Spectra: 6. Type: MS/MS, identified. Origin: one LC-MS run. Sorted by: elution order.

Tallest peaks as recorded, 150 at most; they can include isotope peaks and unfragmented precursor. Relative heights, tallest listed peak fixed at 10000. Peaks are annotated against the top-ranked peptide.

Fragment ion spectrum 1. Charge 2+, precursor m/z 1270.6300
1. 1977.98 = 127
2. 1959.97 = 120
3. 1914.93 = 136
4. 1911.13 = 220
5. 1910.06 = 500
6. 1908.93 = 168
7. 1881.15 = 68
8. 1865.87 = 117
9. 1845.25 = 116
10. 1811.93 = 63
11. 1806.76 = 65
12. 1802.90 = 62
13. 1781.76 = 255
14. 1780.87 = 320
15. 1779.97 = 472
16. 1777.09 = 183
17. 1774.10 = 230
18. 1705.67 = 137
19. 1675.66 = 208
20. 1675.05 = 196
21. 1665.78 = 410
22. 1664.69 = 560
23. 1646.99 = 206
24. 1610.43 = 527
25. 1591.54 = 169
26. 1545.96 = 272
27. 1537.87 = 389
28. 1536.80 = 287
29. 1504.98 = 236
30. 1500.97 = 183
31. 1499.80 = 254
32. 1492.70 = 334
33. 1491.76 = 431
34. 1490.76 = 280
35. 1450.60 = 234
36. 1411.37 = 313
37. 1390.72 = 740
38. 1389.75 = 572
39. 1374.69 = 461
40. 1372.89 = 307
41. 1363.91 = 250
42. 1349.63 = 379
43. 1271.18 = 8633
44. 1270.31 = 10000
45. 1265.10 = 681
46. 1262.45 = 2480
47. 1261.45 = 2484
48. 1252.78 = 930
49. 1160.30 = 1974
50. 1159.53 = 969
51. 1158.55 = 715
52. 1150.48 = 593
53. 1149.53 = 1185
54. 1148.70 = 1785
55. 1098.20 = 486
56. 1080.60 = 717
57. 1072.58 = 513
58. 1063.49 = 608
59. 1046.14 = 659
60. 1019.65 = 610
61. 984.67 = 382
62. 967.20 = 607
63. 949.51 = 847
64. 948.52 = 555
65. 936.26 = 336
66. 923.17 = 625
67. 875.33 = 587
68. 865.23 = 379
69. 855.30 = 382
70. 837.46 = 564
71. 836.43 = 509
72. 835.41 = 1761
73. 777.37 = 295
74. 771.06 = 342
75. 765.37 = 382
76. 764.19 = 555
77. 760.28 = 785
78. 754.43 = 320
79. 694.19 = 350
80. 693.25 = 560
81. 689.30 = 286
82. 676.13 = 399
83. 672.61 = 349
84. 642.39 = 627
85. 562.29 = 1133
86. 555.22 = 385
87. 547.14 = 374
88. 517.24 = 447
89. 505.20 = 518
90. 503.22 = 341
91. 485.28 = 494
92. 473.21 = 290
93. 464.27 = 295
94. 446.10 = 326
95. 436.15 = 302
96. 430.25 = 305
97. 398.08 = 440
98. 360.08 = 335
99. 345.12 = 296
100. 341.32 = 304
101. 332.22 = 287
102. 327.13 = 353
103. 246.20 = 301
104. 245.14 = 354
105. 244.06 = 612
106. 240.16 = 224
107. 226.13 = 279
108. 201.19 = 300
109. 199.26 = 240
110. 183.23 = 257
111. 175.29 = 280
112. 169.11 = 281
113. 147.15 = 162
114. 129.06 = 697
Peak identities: 505.20 y4, 562.29 y5 +G, 693.25 y6 +M, 835.41 y8 +AA, 948.52 y9 +L, 1389.75 y13, 1536.80 y14 +F, 1779.97 y16 +DQ, 1908.93 y17 +E, 1098.20 y20^2 +ASK, 244.06 b2 +NE, 345.12 b3 +T, 503.22 b5 +AS, 760.28 b7 +KE, 875.33 b8 +D, 1150.48 b10 +QF, 1977.98 b18, 226.13 b2-18, 327.13 b3-18, 398.08 b4-18, 485.28 b5-18, 1374.69 b12-17, 1959.97 b18-18, 1148.70 y11 or y21^2, 1261.45 parent-18^2, 836.43 y8 13C, 1780.87 y16 13C
Leading candidate: NETASKEDQFQLSLLAAMGTTQR at M+1
Assignment confidence: firm

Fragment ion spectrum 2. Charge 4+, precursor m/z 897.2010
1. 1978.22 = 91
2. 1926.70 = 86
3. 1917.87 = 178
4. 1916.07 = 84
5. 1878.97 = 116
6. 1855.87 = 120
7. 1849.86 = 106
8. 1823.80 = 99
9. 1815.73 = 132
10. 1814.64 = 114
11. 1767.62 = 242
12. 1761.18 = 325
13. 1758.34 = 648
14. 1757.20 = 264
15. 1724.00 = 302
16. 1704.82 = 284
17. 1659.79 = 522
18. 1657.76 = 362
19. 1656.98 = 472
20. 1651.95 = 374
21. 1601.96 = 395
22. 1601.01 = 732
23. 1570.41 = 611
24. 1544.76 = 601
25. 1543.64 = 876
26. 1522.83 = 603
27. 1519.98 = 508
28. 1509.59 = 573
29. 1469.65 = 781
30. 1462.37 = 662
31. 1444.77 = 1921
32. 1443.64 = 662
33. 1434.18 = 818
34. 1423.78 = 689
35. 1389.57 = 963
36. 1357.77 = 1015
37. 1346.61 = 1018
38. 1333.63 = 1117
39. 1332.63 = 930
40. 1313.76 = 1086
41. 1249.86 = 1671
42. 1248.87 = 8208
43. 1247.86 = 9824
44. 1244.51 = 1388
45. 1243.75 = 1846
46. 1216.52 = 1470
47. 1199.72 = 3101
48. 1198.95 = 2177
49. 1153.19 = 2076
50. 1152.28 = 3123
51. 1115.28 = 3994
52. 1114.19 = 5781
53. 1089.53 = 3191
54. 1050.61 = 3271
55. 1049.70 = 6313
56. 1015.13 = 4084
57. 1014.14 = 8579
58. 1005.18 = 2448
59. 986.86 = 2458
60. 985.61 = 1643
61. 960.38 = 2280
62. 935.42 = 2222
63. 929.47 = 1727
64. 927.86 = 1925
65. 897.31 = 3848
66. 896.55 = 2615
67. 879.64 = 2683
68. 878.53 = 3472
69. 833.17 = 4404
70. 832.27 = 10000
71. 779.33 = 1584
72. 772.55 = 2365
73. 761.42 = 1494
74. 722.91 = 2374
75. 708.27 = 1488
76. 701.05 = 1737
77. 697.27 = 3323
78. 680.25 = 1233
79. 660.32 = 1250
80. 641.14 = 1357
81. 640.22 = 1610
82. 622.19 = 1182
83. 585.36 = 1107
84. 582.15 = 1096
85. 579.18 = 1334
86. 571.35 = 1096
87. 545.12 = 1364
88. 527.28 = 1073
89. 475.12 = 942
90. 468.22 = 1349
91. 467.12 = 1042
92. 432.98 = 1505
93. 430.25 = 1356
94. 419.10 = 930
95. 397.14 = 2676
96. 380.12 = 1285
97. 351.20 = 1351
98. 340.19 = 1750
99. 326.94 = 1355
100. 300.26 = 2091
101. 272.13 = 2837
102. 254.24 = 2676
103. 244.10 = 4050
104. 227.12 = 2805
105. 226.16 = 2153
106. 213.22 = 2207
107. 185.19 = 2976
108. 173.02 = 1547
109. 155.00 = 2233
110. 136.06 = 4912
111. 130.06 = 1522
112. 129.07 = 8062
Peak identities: 579.18 y4, 1216.52 y9, 1444.77 y11 +LD, 722.91 y11^2, 1543.64 y12 +V, 772.55 y12^2, 1656.98 y13 +I, 878.53 y14^2 +V, 985.61 y16^2 +DV, 1014.14 y17^2 +G, 1049.70 y18^2 +A, 1114.19 y19^2 +E, 1198.95 y21^2 +GL, 1247.86 y22^2 +P, 1434.18 y25^2 +DQE, 1462.37 y26^2 +G, 213.22 b2 +IV, 660.32 b6, 1089.53 b10, 1243.75 b12 +PG, 1704.82 b31^2, 1005.18 y17-18^2, 185.19 a2, 545.12 y8^2 or b10^2, 832.27 b8 or y22^3, 960.38 y7 or b9, 136.06 Y immonium, 1544.76 y12 13C
Leading candidate: IVFNGEGDQEPGLEAGDVVIVLDQKEHDIYQR at M+3
Assignment confidence: firm

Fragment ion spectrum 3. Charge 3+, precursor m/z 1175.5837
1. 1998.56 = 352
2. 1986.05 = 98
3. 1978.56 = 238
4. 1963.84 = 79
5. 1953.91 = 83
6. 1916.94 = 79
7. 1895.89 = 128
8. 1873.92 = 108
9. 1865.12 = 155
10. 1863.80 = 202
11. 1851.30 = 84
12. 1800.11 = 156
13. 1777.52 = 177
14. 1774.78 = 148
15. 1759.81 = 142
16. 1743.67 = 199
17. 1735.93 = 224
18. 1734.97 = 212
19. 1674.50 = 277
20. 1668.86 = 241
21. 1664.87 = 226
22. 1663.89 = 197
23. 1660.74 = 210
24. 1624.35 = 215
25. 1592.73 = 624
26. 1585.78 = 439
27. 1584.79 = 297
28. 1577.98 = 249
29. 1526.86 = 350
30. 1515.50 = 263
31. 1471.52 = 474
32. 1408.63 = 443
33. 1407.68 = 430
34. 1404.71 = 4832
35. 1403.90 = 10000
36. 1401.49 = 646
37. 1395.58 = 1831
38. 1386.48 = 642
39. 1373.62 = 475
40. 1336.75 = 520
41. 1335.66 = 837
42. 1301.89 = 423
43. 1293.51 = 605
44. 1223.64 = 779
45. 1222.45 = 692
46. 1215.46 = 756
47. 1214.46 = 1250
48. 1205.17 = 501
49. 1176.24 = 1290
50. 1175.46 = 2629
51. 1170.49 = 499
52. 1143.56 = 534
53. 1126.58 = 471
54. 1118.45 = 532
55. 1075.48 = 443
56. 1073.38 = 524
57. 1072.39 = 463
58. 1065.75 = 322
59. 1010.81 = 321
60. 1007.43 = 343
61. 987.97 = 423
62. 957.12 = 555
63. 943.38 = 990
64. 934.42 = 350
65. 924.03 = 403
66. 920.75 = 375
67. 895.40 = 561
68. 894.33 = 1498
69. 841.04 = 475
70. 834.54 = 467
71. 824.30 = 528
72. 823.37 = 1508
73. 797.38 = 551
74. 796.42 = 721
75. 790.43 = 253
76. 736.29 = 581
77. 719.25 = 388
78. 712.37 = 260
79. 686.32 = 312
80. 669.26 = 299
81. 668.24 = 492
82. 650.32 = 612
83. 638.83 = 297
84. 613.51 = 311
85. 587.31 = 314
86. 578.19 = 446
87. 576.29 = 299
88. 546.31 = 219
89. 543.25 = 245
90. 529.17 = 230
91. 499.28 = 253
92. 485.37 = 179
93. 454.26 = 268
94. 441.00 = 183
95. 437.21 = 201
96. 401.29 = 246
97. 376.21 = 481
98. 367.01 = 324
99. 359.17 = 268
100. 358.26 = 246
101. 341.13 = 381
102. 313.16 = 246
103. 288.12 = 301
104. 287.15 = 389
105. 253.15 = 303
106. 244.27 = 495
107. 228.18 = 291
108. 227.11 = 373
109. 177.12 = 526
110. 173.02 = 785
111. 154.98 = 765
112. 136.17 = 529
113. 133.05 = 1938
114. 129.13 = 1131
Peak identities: 376.21 y3 +QTK, 578.19 y5 +SD, 736.29 y7 +GT, 823.37 y8 +S, 894.33 y9 +A, 1007.43 y10 +I, 1222.45 y12 +TN, 1335.66 y13 +L, 668.24 y13^2, 1592.73 y15 +WA, 1863.80 y18 +EAA, 1126.58 y21^2 +IQF, 129.13 y1-18, 358.26 y3-18, 359.17 y3-17, 719.25 y7-17, 546.31 a5, 824.30 y8 13C, 895.40 y9 13C, 1336.75 y13 13C
Leading candidate: LVTFLAHSDCSPIQFEAAWALTNIASGTSDQTK at M+2
Assignment confidence: good

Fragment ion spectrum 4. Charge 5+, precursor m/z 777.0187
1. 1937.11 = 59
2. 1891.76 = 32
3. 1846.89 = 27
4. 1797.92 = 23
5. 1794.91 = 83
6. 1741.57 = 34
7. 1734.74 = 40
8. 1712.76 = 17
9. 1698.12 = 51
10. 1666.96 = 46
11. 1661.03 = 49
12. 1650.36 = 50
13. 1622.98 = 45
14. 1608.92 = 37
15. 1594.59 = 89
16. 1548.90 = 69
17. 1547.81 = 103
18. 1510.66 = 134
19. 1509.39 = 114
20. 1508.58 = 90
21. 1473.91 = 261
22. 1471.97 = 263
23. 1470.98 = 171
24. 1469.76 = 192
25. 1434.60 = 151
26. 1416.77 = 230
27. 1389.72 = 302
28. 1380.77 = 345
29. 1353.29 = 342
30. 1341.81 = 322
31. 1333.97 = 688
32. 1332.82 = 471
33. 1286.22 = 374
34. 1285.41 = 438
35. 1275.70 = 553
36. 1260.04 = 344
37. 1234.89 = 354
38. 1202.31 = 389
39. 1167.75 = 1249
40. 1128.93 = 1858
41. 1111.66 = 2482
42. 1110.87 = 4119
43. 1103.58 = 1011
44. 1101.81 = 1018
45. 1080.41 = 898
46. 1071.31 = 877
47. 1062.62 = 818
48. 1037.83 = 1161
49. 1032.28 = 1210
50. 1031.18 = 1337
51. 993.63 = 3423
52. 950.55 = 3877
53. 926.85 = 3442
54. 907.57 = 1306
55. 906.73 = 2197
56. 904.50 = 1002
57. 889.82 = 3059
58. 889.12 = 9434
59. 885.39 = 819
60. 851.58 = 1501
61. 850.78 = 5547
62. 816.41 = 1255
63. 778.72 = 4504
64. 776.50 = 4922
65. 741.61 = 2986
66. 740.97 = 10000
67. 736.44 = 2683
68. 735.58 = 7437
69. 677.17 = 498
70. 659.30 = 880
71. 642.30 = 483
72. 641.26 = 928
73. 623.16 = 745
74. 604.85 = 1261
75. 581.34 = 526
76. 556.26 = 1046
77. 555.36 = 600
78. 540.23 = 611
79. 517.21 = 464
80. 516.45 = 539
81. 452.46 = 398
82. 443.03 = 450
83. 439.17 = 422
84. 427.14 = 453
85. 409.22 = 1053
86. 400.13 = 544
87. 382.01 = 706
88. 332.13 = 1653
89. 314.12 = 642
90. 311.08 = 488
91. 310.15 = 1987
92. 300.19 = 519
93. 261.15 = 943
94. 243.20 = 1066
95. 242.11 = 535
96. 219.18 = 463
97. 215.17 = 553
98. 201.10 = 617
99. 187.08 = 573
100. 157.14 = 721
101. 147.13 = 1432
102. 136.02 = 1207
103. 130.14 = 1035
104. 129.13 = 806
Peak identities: 147.13 y1 +K, 310.15 y2 +Y, 409.22 y3 +V, 623.16 y10^2, 1341.81 y11 +P, 735.58 y12^2 +K, 1110.87 y19^2, 740.97 y19^3, 816.41 y21^3 +IL, 1275.70 y22^2 +C, 850.78 y22^3, 1332.82 y23^2 +D, 889.12 y23^3, 926.85 y24^3 +L, 950.55 y25^3 +A, 993.63 y26^3 +E, 1031.18 y27^3 +L, 187.08 b2 +EG, 677.17 b8, 1103.58 b12, 1434.60 b15 +LDC, 129.13 y1-18, 130.14 y1-17, 1101.81 y19-18^2, 400.13 b5-18, 659.30 b8-18, 885.39 b10-18, 136.02 Y immonium
Leading candidate: EGSGSGTTLLEALDCILPPSRPTDKPLRLPLQDVYK at M+1
Assignment confidence: good
Could also be: EGSGSGTTLLEALDCILPPSRPTDKPLRLPLQ(+0.98)DVYK (speculative)
Deamidation and a 13C precursor both add about 1 Da.

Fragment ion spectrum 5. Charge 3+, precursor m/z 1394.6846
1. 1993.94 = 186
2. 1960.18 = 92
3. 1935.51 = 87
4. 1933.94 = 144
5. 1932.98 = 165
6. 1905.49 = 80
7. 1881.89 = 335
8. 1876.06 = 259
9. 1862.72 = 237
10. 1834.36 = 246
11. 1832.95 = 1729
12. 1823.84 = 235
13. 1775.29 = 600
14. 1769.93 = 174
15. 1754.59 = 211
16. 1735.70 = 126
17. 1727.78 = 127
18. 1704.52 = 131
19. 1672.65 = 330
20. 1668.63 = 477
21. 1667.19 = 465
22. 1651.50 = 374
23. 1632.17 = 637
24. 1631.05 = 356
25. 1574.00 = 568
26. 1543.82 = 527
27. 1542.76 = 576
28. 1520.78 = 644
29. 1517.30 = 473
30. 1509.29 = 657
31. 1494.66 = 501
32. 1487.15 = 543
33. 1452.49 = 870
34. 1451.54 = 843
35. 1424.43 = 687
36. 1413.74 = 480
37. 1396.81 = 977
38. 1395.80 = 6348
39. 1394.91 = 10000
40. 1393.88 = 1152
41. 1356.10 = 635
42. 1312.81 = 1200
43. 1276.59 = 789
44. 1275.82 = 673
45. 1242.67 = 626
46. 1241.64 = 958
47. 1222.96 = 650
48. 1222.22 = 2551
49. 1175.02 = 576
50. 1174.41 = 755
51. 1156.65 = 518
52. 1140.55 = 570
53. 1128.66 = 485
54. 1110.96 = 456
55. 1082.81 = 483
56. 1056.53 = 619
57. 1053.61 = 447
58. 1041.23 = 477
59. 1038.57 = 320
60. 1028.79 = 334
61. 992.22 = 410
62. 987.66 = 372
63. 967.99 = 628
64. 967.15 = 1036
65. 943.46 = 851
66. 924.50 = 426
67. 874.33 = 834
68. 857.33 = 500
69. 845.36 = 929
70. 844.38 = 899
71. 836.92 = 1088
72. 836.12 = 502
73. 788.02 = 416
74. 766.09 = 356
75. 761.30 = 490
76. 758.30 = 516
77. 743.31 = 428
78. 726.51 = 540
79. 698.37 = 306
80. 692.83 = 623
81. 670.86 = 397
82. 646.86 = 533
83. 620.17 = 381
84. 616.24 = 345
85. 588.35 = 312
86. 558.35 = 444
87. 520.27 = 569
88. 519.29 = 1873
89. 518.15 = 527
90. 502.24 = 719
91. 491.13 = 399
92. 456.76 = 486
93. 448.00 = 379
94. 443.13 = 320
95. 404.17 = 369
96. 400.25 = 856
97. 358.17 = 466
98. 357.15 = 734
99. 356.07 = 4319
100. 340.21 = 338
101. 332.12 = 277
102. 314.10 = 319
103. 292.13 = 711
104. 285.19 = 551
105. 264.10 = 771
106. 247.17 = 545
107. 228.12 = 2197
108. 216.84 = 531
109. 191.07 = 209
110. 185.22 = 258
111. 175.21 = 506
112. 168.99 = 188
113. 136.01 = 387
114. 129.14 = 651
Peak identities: 175.21 y1 +R, 400.25 y3 +PQ, 844.38 y7, 943.46 y8 +V, 1056.53 y9 +I, 1241.64 y11 +NA, 1413.74 y13 +TA, 1542.76 y14 +E, 836.12 y15^2 +K, 1769.93 y16 +V, 1932.98 y17 +Y, 967.15 y17^2, 1174.41 y20^2 +WEV, 1509.29 y26^2, 1631.05 y28^2 +DQ, 228.12 b2 +VQ, 356.07 b3 +Q, 519.29 b4 +Y, 616.24 b5 +P, 285.19 y2-18, 1038.57 y9-18, 502.24 b4-17, 588.35 a5, 1312.81 y12 or y34-18^3, 136.01 Y immonium, 357.15 b3 13C, 520.27 b4 13C, 1242.67 y11 13C, 1543.82 y14 13C, 1933.94 y17 13C
Leading candidate: VQQYPFSADQDLPETDWEVYVKETANAIVSQQTPQR at M+1
Assignment confidence: good

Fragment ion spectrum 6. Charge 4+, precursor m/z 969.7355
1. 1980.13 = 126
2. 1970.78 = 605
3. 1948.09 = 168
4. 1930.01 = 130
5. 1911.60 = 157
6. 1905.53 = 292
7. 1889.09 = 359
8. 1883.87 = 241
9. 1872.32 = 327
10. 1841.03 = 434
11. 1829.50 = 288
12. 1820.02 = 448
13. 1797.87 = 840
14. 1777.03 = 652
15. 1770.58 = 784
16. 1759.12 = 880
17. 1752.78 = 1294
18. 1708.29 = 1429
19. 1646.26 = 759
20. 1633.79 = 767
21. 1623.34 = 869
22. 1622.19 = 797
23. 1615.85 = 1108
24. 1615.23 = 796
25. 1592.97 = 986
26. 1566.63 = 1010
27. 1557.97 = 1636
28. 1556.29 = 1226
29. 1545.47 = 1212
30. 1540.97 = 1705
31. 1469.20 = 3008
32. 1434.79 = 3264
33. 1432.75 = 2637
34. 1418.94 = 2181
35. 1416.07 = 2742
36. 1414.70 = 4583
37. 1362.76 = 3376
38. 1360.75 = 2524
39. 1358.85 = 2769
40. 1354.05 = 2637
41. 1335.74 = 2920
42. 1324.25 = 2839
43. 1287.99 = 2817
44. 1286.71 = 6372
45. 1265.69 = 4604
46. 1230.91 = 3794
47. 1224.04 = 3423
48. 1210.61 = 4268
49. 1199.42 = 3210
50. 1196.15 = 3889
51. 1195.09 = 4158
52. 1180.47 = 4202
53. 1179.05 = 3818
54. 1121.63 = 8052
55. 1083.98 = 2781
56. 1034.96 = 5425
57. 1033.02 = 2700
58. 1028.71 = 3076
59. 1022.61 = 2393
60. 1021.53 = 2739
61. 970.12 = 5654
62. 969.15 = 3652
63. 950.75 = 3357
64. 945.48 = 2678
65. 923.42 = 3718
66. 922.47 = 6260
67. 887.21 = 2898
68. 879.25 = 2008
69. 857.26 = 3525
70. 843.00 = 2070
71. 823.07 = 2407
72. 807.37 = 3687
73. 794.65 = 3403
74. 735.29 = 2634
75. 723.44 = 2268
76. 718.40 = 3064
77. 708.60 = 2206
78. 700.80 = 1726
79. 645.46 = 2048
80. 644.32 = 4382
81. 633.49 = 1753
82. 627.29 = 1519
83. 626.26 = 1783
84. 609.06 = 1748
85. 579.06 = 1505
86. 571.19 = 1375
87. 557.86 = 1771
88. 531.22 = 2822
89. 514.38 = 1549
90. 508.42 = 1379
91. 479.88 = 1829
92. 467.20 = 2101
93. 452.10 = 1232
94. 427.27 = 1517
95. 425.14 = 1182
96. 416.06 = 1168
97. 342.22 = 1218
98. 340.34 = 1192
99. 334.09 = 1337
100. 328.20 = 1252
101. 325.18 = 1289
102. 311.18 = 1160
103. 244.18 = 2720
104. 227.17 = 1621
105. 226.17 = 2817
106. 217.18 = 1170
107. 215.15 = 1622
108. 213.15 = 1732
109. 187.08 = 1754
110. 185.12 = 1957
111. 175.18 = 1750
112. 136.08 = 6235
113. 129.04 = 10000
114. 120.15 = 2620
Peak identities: 175.18 y1 +R, 531.22 y4 +NEL, 644.32 y5 +L, 807.37 y6 +Y, 922.47 y7 +D, 1021.53 y8 +V, 1545.47 y12, 1195.09 y20^2, 1230.91 y21^2 +A, 1358.85 y23^2 +QQ, 718.40 b6, 945.48 b8 +LN, 708.60 b12^2, 887.21 b16^2, 950.75 b17^2 +Q, 626.26 y5-18, 1883.87 b17-17, 1418.94 b25-18^2, 136.08 Y immonium, 645.46 y5 13C, 923.42 y7 13C
Leading candidate: KYLDVVLNTLQQASQAQVDKSDYDMVDYLNELR at M+1
Assignment confidence: firm

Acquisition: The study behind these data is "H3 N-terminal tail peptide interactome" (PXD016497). Organism: Xenopus laevis. Peptides were generated by digestion with trypsin. Instrument: Orbitrap Fusion, HCD. Fragment m/z values are accurate only to about 0.5.